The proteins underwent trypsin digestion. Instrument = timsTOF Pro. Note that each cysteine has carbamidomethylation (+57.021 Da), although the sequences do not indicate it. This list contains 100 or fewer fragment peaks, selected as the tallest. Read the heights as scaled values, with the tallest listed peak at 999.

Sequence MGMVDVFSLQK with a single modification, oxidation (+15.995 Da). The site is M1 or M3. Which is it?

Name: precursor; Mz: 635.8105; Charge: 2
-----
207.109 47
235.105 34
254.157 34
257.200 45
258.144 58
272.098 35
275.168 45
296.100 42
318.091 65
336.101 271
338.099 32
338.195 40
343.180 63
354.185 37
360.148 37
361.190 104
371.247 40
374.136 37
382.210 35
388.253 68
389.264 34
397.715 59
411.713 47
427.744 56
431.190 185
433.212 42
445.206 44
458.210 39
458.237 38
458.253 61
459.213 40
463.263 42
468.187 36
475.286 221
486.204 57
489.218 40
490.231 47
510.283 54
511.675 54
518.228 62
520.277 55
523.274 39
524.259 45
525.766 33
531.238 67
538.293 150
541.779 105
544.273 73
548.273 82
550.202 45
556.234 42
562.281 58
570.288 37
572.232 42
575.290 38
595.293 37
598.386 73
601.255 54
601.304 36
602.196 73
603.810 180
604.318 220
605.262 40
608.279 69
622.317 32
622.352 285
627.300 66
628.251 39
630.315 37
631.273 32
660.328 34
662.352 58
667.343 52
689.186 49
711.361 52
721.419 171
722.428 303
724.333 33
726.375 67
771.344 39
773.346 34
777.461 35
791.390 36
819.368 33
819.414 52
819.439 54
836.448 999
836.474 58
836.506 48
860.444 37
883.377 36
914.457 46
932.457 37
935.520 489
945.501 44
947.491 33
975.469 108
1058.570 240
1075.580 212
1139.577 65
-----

M3 accounts for y(9)++ at 541.779, y(10)++ at 570.288 and y(10)+ at 1139.577, which M1 cannot do. With the modification at M3, the peptide reads MGM[Oxidation]VDVFSLQK.

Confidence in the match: 0.99
Interpreted peaks: 275.17 = y(2)+ +QK, 388.25 = y(3)+ +L, 475.29 = y(4)+ +S, 622.35 = y(5)+ +F, 721.42 = y(6)+ +V, 836.45 = y(7)+ +D, 935.52 = y(8)+ +V, 541.78 = y(9)++ +M[Oxidation], 1139.58 = y(10)+ +G, 570.29 = y(10)++, 336.10 = b(3)+ +MGM[Oxidation], 550.20 = b(5)+ +VD, 883.38 = b(8)+ +VFS, 258.14 = y(2)-NH3+, 458.25 = y(4)-NH3+, 819.41 = y(7)-NH3+, 1075.58 = y(10)-CH4SO+, 538.29 = y(10)-CH4SO++, 318.09 = b(3)-H2O+, 486.20 = b(5)-CH4SO+, 819.37 = b(8)-CH4SO+, 932.46 = b(9)-CH4SO+, 603.81 = p-CH4SO++, 627.30 = p-NH3++